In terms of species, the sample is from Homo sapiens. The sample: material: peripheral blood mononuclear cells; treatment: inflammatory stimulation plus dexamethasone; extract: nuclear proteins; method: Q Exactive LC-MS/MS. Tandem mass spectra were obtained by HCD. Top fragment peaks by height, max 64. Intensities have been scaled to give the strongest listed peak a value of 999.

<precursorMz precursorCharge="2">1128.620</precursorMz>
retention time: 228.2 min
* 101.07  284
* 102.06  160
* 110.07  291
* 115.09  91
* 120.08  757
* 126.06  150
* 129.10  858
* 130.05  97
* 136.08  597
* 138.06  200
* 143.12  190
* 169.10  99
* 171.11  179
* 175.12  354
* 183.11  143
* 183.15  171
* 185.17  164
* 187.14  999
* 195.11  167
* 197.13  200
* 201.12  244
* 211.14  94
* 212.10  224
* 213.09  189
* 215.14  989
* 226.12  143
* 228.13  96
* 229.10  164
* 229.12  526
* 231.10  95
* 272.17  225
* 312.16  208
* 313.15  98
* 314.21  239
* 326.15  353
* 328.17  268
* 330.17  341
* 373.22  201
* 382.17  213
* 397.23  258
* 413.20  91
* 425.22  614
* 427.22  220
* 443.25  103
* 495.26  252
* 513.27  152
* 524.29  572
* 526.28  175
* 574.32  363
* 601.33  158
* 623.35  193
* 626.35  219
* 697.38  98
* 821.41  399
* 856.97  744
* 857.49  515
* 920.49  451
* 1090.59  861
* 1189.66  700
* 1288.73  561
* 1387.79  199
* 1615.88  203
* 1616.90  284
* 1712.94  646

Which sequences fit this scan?
TIVETPPMVVVGIVGYVETPR
Confidence: very high
Competing matches: none found

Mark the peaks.
a2 187.14, b2 215.14, y10 1090.59, y16++ 856.97, y11 1189.66, y16 1712.94, int. PPMV 425.22, imm(Y) 136.08, int. PPMVV 524.29, y12 1288.73, int. VE 229.12, y8 920.49, y7 821.41, y1 175.12, int. PPM 326.15, int. VET 330.17, int. PMV 328.17, int. VE-CO 201.12, b3 314.21, y2 272.17, int. VET-H2O 312.16, y15 1615.88, y3 373.22, b2-H2O 197.13, y13 1387.79, int. GI-CO 143.12, int. ET-H2O 213.09, int. GI 171.11, b5-H2O 526.28, int. PP 195.11, int. PM 229.10, imm(E) 102.06, y5 601.33, b4 443.25, int. ET 231.10

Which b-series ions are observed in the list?
b2, b3 and b4.